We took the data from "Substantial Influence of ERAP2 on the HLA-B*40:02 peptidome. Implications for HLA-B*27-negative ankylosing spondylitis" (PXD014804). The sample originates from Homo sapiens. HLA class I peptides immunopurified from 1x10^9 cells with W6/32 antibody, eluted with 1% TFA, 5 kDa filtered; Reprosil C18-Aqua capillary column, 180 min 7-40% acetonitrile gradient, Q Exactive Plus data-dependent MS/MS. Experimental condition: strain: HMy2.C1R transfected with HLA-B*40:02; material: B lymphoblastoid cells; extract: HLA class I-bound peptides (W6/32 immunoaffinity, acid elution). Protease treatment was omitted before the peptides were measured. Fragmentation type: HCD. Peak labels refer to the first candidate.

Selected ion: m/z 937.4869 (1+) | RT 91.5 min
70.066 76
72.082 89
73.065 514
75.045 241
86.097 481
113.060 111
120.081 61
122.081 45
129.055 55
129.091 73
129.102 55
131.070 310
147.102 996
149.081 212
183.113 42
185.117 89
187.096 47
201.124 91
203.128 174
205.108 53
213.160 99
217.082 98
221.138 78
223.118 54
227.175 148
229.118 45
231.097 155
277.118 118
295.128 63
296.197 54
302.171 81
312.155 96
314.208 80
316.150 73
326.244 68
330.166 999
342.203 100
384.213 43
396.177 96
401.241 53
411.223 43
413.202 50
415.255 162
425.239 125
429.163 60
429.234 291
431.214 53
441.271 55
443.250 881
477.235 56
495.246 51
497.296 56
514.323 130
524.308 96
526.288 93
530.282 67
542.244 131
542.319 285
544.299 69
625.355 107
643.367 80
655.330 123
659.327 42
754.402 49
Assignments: 72.082 = imm. V | 86.097 = imm. L/I | 120.081 = imm. F | 217.082 = b2 | 277.118 = y2-H2O | 295.128 = y2 | 296.197 = LVT-H2O internal | 302.171 = a3 | 314.208 = LVT internal | 326.244 = ILV internal | 330.166 = b3 | 342.203 = DIL internal | 396.177 = y3 | 415.255 = a4 | 425.239 = b4-H2O | 441.271 = DILV internal | 443.250 = b4 | 477.235 = y4-H2O | 495.246 = y4 | 514.323 = a5 | 524.308 = b5-H2O | 542.319 = b5 | 625.355 = b6-H2O | 643.367 = b6 | 754.402 = b7-H2O
Peptide: TDILVTEF
Confidence: 0.95
Lower-ranked matches: ITDLVTEF - 0.05
Mods: none
Chemical formula: C43H68N8O15
Calculated monoisotopic mass: 936.4804 Da
Matched intensity: 47%
Protein match: Voltage-dependent P/Q-type calcium channel subunit alpha-1A (CACNA1A, O00555)
Species: Homo sapiens
Neutral mass: 936.480 Da